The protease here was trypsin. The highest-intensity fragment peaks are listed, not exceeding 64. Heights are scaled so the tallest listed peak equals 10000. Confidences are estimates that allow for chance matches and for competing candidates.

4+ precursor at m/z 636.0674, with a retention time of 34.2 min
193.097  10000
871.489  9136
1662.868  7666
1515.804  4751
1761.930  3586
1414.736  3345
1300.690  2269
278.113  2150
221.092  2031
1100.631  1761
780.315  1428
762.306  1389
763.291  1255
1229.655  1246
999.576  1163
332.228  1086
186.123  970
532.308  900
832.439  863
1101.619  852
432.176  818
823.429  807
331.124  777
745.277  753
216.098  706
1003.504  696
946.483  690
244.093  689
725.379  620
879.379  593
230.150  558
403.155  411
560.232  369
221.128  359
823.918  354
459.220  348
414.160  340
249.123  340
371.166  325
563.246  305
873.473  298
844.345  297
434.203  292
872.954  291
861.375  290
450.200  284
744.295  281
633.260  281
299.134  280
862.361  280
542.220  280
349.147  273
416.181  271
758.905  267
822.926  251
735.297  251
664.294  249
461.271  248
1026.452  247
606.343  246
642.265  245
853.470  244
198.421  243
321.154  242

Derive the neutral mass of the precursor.
Computed: 2540.240 Da. Method: (m/z − 1.00728) × 4.

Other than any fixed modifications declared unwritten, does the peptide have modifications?
No modification to report.

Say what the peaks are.
186.12 GK internal, 193.10 a2+, 216.10 TN internal, 221.09 b2+, 221.13 FT-CO internal, 230.15 TK internal, 244.09 NE internal, 249.12 FT internal, 278.11 b3+, 321.15 a4+, 331.12 SNE internal, 332.23 y3+, 349.15 b4+, 434.20 FTNA internal, 450.20 b5+, 461.27 y4+, 532.31 y5+, 606.34 y11-H2O++, 633.26 b7-H2O+, 762.31 b8-H2O+, 763.29 b8-NH3+, 780.32 b8+, 822.93 y15-H2O++, 823.43 y15-NH3++, 853.47 y8-H2O+, 861.38 b9-H2O+, 862.36 b9-NH3+, 871.49 y8+, 872.95 y16-NH3++, 879.38 b9+, 999.58 y9+, 1026.45 b10+, 1100.63 y10+, 1229.66 y11+, 1300.69 y12+, 1414.74 y13+, 1515.80 y14+, 1662.87 y15+, 1761.93 y16+

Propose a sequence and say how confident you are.
1. GYGATSNEVFTNAETKPLEAEGKK	firm, 99%

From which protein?
ATP synthase subunit gamma (SMACR_04615, A0A8S9A2K9), residues 71 to 94.

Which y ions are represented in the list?
y3, y4, y5, y8, y9, y10, y11, y12, y13, y14, y15 and y16.

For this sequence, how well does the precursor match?
The expected m/z is 636.0671, making the error +0.4 ppm.